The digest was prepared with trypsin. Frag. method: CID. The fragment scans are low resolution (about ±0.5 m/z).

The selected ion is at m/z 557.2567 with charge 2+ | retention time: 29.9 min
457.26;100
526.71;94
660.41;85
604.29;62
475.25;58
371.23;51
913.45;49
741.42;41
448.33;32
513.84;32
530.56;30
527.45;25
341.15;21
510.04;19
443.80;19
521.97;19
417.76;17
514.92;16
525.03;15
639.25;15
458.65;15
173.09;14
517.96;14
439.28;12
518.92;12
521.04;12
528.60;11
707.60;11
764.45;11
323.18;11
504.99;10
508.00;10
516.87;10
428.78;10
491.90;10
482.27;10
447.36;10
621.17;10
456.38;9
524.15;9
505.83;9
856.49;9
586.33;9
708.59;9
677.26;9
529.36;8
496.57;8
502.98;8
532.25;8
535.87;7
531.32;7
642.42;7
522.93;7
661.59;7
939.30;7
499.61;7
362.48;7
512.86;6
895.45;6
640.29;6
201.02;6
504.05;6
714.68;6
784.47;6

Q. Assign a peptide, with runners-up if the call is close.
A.
  SLGDHEWNR (confident, 99%)

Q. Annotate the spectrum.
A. 173.09: a(2) | 201.02: b(2) | 371.23: y(5)^2+ | 428.78: y(6)^2+ | 457.26: y(3)-H2O or y(7)^2+ | 475.25: y(3) | 482.27: a(5) | 513.84: y(8)^2+ | 586.33: y(4)-H2O | 604.29: y(4) | 639.25: b(6) | 640.29: b(6) isotope | 741.42: y(5) | 856.49: y(6) | 895.45: y(7)-H2O | 913.45: y(7) | 939.30: b(8)

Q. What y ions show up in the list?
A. y3, y4, y5, y6, y7 and y8.

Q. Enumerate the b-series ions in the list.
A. b2, b6 and b8.

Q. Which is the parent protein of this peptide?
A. Liprin-alpha-2 (Ppfia2, Q8BSS9, Mus musculus), residues 594 to 602; it is shared, with other genes numbering 1.